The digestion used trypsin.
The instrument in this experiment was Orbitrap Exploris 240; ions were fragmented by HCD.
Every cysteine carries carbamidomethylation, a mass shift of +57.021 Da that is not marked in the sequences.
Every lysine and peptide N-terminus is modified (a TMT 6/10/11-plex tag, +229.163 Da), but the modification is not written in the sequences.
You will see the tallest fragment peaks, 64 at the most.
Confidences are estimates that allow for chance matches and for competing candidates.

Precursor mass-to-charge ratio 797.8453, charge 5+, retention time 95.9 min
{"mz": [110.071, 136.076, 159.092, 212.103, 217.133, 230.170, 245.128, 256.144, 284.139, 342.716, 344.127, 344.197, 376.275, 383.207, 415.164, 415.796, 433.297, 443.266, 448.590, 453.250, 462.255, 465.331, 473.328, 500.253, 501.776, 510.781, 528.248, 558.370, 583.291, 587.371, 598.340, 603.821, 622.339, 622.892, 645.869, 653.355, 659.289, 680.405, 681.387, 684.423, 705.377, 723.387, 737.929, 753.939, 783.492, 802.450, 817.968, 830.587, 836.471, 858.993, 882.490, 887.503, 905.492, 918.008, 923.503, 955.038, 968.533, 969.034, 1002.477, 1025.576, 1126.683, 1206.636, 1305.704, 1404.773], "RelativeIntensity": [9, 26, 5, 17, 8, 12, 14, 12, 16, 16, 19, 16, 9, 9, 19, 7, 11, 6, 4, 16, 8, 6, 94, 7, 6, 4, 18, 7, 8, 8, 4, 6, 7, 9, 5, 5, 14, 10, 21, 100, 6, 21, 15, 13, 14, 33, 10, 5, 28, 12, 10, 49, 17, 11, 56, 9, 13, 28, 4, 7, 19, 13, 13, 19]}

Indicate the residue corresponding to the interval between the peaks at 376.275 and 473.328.
Difference 97.053, in line with proline (P) (residue mass 97.053).

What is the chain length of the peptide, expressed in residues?
27 residues.

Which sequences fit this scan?
N[+0.9840]GSTLKETAIELGYLTAEQFDEWVKPK, 95%

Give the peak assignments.
y(2) 473.328, b(13)^2 887.503, b(11)^2 802.450, b(14)^2 969.034, immonium Y 136.076, b(9)^2 681.387, b(10)^2 737.929, y(12)^2 968.533, y(8)^2 753.939, whole tag 230.170, b(12)^2 858.993, y(11)^2 918.008, y(7)^2 680.405, y(10)^2 882.490, y(9)^2 817.968, y(6)^2 622.892, y(1) 376.275, y(5)^2 558.370, b(15)^2 1025.576, y(3)^2 415.796, y(4)^2 465.331, y(3) 830.587, b(8)^2 645.869, immonium W 159.092

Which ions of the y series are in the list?
y1, y2, y3, y4, y5, y6, y7, y8, y9, y10, y11 and y12.

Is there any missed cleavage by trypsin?
1, on the C-terminal side of K6.

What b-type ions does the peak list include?
b8, b9, b10, b11, b12, b13, b14 and b15.